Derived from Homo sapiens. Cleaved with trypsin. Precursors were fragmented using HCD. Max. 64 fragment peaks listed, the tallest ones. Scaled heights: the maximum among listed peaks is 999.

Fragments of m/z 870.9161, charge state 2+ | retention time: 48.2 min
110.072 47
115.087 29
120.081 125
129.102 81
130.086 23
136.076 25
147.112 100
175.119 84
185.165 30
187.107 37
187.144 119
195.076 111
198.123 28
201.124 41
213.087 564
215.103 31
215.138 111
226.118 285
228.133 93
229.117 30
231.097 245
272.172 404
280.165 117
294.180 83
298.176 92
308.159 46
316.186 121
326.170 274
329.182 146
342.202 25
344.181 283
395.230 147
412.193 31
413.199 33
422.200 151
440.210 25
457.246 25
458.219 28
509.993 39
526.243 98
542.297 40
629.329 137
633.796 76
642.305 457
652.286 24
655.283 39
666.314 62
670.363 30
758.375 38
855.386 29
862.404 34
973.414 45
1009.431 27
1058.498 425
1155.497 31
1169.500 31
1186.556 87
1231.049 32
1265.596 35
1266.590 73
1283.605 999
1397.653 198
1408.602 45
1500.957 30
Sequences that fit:
- [Acetyl]-STLNPQWNESFTFK | 0.99
PTMs: acetylation on the N-terminus; Formula: C80H113N19O25; Monoisotopic mass: 1739.8155 Da; Bond coverage: 11 of 13; Protein match: Protein kinase C alpha type (PRKCA, P17252); Protein positions: 217-230; Observed mass: 1739.818 Da
Peaks accounted for: 120.081: F immonium; 129.102: y(1)-H2O; 130.086: y(1)-NH3; 147.112: y(1); 187.144: internal TL-CO; 198.123: internal PQ-CO; 213.087: b(2)-H2O; 215.138: internal TL; 226.118: internal PQ; 228.133: internal LN; 231.097: b(2); 294.180: y(2); 316.186: a(3); 326.170: b(3)-H2O; 329.182: internal TLN; 344.181: b(3); 395.230: y(3); 440.210: b(4)-H2O; 458.219: b(4); 526.243: internal NPQW; 542.297: y(4); 629.329: y(5); 633.796: y(10)-NH3^2; 642.305: y(10)^2; 655.283: internal PQWNE; 666.314: b(6)-NH3; 758.375: y(6); 855.386: y(7)-NH3; 862.404: parent-NH3^2; 1058.498: y(8); 1186.556: y(9); 1265.596: y(10)-H2O; 1266.590: y(10)-NH3; 1283.605: y(10); 1397.653: y(11)